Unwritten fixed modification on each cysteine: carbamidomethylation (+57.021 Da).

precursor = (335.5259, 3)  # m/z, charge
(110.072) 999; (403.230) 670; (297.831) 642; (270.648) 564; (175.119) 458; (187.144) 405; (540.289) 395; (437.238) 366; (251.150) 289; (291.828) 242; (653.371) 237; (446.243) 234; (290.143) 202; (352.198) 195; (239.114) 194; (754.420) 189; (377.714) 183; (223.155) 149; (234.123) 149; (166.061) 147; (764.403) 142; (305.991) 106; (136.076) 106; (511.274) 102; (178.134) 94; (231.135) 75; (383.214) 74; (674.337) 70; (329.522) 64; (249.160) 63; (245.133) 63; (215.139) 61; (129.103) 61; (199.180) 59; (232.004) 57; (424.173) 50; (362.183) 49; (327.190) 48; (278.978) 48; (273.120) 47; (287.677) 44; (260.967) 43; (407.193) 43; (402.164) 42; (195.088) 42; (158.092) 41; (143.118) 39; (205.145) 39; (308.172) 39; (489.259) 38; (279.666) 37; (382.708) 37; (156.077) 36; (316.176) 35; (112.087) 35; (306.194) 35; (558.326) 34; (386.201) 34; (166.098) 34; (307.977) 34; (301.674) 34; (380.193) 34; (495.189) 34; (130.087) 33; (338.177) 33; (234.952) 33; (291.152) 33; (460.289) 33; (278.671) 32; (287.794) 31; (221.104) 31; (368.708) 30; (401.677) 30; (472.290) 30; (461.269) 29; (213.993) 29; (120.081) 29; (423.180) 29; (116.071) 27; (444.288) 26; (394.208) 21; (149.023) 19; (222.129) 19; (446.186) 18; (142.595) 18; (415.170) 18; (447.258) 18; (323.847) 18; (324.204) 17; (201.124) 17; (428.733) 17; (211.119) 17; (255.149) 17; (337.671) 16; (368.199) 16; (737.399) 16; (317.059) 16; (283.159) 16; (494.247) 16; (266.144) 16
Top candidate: LHTLHLDR
ID confidence: confident
Modified residues: none
Theoretical neutral mass: 1003.5563 Da
Explained intensity: 68%
From protein: Reticulon-4 receptor (RTN4R, Q9BZR6)
Peak identities:
Imm-H: 110.072
Imm-R-NH3: 112.087
y1-NH3: 158.092
y1: 175.119
internal TL-CO: 187.144
internal HT-CO: 211.119
internal TL: 215.139
internal HT-H2O: 221.104
a2: 223.155
internal HT: 239.114
b2: 251.150
y4++: 270.648
y2-NH3: 273.120
y2: 290.143
y7+++: 297.831
b5++: 301.674
a3: 324.204
y5++: 327.190
prec-H2O+++: 329.522
b3: 352.198
y6-H2O++: 368.708
y6++: 377.714
y3-NH3: 386.201
y3: 403.230
y7-H2O++: 437.238
y7++: 446.243
internal HTLH: 489.259
y4: 540.289
y5: 653.371
y6-NH3: 737.399
y6: 754.420

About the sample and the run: The sample was taken from Homo sapiens. The digest was prepared with trypsin. Precursor fragmentation: HCD.